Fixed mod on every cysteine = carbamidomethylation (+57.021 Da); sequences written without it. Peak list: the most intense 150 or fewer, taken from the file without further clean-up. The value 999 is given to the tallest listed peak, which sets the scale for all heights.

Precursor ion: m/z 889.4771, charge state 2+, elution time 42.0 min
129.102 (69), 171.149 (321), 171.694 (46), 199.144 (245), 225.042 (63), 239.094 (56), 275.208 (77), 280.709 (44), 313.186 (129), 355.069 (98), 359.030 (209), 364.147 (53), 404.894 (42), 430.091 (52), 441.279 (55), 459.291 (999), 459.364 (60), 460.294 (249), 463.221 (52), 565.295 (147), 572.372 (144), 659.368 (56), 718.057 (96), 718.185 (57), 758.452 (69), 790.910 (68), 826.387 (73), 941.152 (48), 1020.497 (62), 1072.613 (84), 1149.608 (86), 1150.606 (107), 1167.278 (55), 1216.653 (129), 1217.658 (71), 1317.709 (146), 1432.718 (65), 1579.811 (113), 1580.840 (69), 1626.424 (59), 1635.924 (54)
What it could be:
1. VVFDTGSSNLWIPSKK, probability 0.99
Monoisotopic mass: 1776.9410 Da
Error: -0.8 ppm
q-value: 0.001
Organism: Dictyostelium discoideum
Assigned peaks: 129.10 y(1)-H2O | 171.15 a(2) | 199.14 b(2) | 275.21 y(2) | 313.19 PSK internal | 364.15 FDT internal | 441.28 y(4)-H2O | 459.29 y(4) | 460.29 y(4) 13C | 463.22 VFDT internal | 572.37 y(5) | 659.37 y(12) 2+ | 758.45 y(6) | 1020.50 b(10) | 1072.61 y(9) | 1216.65 y(11) | 1217.66 y(11) 13C | 1317.71 y(12) | 1432.72 y(13) | 1579.81 y(14)

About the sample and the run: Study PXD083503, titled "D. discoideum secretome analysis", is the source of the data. Derived from Dictyostelium discoideum. The study asks which proteins starved Dictyostelium discoideum amoebae secrete, to list candidate bacteriolytic effectors acting against Pseudomonas aeruginosa. Secreted proteins from a cell-free supernatant of starved cells were identified by LC-MS/MS in a single run. The sample: material: culture supernatant (secretome); treatment: starvation; time: 6 h; medium: phosphate buffer-sorbitol with 100 µM CaCl2. Protease used: trypsin. Instrument of acquisition: Q Exactive.